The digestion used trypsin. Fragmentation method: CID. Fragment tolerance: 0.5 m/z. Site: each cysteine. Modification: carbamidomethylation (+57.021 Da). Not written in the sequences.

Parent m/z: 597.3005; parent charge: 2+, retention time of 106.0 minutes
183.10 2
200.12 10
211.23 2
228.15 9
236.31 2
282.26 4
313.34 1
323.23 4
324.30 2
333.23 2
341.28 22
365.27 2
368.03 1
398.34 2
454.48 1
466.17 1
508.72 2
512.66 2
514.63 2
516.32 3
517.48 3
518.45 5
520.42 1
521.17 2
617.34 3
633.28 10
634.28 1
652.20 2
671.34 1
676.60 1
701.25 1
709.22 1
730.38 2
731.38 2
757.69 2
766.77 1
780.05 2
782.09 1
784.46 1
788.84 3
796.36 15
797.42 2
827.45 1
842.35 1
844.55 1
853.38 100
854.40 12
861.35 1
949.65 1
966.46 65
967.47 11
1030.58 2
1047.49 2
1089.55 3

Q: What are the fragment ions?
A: 200.12 (a2); 228.15 (b2); 323.23 (b3-H2O); 333.23 (y2); 341.28 (b3); 398.34 (b4); 518.45 (y4); 633.28 (y5); 634.28 (y5 M+1); 796.36 (y6); 797.42 (y6 M+1); 853.38 (y7); 854.40 (y7 M+1); 966.46 (y8); 967.47 (y8 M+1); 1047.49 (b9)

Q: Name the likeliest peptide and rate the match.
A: NLLGYDNAWK 0.99

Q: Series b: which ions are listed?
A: b2, b3, b4 and b9.